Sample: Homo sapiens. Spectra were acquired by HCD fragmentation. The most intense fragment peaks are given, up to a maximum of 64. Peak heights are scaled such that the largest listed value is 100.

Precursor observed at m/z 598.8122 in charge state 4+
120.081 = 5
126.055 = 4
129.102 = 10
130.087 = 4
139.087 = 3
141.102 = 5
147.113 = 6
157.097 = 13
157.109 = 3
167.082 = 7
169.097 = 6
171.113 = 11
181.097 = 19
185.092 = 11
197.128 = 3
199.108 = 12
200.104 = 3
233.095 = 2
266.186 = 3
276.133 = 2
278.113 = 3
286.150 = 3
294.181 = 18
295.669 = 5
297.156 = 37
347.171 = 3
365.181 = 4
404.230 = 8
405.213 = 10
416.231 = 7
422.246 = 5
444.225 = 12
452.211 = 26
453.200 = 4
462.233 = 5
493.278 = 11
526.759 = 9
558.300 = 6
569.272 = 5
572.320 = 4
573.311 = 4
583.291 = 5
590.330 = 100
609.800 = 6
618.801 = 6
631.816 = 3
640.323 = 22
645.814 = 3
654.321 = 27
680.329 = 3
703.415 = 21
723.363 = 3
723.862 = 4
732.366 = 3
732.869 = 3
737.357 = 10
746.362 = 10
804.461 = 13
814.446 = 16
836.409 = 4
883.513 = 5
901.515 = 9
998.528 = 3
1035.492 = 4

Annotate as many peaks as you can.
imm. F = 120.081 | y1-H2O = 129.102 | y1-NH3 = 130.087 | int(AP-CO) = 141.102 | y1 = 147.113 | int(PS-CO) = 157.097 | int(PS-H2O) = 167.082 | int(AP) = 169.097 | int(PT-CO) = 171.113 | int(PT-H2O) = 181.097 | int(PS) = 185.092 | int(PT) = 199.108 | int(AQ) = 200.104 | int(QF) = 276.133 | b2 = 286.150 | y2 = 294.181 | y5++ = 295.669 | int(PAQ) = 297.156 | int(AQF) = 347.171 | y3-H2O = 404.230 | y3-NH3 = 405.213 | b4 = 444.225 | int(PPEE) = 453.200 | y4 = 493.278 | b9++ = 526.759 | b5-NH3 = 583.291 | y5 = 590.330 | b11-H2O++ = 609.800 | b11++ = 618.801 | b12-NH3++ = 645.814 | b12++ = 654.321 | y6 = 703.415 | b14-H2O++ = 737.357 | b14++ = 746.362 | y7 = 804.461 | b16-H2O++ = 836.409 | y8 = 901.515 | b9-NH3 = 1035.492

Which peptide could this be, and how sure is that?
REASRPPEEPSAPSPTLPAQFK - near certain

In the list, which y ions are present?
y1, y2, y4, y5, y6, y7 and y8.

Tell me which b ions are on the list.
b2, b4, b9, b11, b12 and b14.

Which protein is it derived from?
Negative elongation factor A (NELFA, Q9H3P2), residues 350 to 371.